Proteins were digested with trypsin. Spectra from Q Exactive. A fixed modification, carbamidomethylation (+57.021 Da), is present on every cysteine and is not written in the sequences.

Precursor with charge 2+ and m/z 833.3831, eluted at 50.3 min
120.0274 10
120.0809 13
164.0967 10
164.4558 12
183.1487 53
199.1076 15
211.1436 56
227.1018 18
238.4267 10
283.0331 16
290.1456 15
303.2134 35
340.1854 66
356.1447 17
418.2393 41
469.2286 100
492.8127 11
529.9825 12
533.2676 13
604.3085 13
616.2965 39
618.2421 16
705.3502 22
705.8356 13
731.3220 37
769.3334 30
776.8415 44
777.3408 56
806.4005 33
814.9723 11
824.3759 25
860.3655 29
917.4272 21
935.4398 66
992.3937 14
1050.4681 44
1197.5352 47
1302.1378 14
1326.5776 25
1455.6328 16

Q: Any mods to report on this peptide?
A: Affirmative: deamidation on N2.

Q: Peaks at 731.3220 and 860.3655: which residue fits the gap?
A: Here the gap is 129.0435, a match for glutamate (E) with its residue mass of 129.0426.

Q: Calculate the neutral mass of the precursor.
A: Using (m/z − 1.00728) × 2, the mass is 1664.752 Da.

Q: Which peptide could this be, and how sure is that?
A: LN(+0.98)EPFEETTADDRK, fairly high, 95%

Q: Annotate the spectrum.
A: 303.21 y2, 418.24 y3, 533.27 y4, 604.31 y5, 705.35 y6, 806.40 y7, 935.44 y8, 776.84 y13++, 731.32 b6, 860.37 b7, 917.43 y8-H2O, 824.38 p-H2O++, 120.08 imm(F), 777.34 y13++ isotope